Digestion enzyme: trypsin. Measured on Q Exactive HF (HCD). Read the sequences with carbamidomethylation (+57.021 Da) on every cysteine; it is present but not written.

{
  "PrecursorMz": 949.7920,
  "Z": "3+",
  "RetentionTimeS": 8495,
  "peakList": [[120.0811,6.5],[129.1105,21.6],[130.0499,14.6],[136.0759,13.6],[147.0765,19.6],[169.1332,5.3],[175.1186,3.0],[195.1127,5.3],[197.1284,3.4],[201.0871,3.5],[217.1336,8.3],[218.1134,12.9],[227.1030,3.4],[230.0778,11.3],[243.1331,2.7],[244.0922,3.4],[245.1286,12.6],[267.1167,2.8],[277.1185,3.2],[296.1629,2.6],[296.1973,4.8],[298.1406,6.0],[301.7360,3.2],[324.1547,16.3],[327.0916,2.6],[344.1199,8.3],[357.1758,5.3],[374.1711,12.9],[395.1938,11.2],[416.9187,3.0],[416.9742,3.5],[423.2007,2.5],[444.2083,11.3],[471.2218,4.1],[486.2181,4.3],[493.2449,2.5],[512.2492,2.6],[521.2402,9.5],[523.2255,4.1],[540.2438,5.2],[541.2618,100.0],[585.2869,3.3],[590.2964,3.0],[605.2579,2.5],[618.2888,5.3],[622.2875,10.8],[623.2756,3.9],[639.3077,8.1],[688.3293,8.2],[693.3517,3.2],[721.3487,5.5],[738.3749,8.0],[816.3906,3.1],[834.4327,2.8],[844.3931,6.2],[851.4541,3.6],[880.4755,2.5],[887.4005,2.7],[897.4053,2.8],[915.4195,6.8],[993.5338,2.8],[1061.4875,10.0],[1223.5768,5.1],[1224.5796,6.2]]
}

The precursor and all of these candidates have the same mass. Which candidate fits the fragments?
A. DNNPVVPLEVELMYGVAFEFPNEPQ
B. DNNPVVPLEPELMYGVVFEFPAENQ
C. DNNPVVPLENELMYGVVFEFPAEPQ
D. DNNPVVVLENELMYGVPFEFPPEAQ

D
Per candidate, the matched b and y ions number 5 for A, 5 for B, 8 for C and 13 for D.

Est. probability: 99%
Ion assignments: 120.0811: imm. F | 130.0499: y1-NH3 | 136.0759: imm. Y | 147.0765: y1 | 169.1332: internal PV-CO | 195.1127: internal PP | 197.1284: internal PV | 201.0871: y2-NH3 | 217.1336: internal PF-CO | 218.1134: y2 | 227.1030: internal PE | 230.0778: b2 | 243.1331: internal LE | 244.0922: internal EN | 245.1286: internal PF | 277.1185: internal FE | 296.1973: internal PVV | 298.1406: internal PEA | 324.1547: internal PPE | 327.0916: b3-NH3 | 344.1199: b3 | 357.1758: internal LEN | 374.1711: internal ELM | 395.1938: internal PPEA | 444.2083: y4 | 471.2218: internal EFPP | 486.2181: internal LENE | 512.2492: a5 | 521.2402: internal PFEF | 540.2438: b5 | 541.2618: y5 | 618.2888: internal PFEFP | 622.2875: b6-NH3 | 639.3077: b6 | 688.3293: y6 | 721.3487: b7-NH3 | 738.3749: b7 | 834.4327: b8-NH3 | 851.4541: b8 | 1061.4875: y9 | 1223.5768: b11 | 1224.5796: b11 isotope